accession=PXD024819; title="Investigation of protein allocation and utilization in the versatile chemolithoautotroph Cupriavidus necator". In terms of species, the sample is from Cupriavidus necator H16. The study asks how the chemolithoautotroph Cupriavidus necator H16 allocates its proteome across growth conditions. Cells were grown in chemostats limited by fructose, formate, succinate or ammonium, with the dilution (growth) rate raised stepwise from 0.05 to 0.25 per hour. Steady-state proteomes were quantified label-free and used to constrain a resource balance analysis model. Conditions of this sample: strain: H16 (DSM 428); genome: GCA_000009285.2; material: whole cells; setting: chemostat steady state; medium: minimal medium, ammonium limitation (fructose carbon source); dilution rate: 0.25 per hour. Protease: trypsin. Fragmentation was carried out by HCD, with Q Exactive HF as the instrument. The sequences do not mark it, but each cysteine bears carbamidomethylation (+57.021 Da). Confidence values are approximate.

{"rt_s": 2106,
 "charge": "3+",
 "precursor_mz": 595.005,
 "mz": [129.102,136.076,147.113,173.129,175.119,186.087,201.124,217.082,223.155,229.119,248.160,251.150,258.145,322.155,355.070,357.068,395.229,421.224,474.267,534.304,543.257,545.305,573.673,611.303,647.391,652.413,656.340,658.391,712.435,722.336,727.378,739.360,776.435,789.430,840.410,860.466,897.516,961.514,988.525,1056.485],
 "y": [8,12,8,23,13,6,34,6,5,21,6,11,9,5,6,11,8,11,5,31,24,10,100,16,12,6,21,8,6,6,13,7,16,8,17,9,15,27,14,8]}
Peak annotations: y1 +R 175.12, b9^2+ 534.30, y6-CH4SO 652.41, y13-NH3^2+ 727.38, parent-CH4SO^3+ 573.67
Ranking: {"RRVEGILQDM(ox)LAPIR": "40%", "RRIEGVLQDM(ox)LAPIR": "20%"}
Precursor neutral mass: 1781.993 Da
Probably mixed in: HLYEIASETQSEFTK (3+, m/z 594.96): y1 147.11, y2 248.16, b2 251.15, y3 395.23, b4 543.26, y5 611.30, b5 656.34, y6 739.36, y7 840.41, y9 1056.49